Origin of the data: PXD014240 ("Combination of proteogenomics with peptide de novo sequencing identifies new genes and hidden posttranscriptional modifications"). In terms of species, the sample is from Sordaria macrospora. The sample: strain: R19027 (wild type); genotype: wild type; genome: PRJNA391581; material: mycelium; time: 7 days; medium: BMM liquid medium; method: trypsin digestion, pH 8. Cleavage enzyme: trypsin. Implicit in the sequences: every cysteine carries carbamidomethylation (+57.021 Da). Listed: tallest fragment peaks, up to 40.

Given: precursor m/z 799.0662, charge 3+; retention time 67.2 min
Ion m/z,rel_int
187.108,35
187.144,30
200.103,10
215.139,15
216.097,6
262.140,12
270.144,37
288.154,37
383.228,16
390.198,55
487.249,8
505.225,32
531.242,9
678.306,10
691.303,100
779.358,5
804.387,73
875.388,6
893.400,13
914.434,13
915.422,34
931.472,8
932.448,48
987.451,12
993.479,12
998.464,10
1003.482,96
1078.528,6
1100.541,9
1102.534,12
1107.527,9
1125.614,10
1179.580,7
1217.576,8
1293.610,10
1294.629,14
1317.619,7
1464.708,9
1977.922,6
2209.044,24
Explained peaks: y2 +DK 262.140; y4 +GA 390.198; y5 +D 505.225; y6 +W 691.303; y7 +I 804.387; y8 +Q 932.448; y9 +A 1003.482; y13 1464.708; y20 2209.044; b2 +SV 187.108; b3 +T 288.154; b9 931.472; b10 +F 1078.528; b11 +T 1179.580; y8-NH3 915.422; y18-NH3 1977.922; b3-H2O 270.144; b4-H2O 383.228; b9-NH3 914.434; int. TI-CO 187.144; int. AQ 200.103; int. TI 215.139; int. TN 216.097
Peptide call: SVTITGDKEFTNVAQIWDGADK (confident)
Modifications: none
Formula: C105H163N27O37
Monoisotopic mass: 2394.1703 Da
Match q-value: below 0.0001
Neutral mass: 2394.177 Da
Termini: one end was not made by the enzyme
Order not shown by the fragments: S1-V2, I4-E9, N12-V13, G19-A20, D21-K22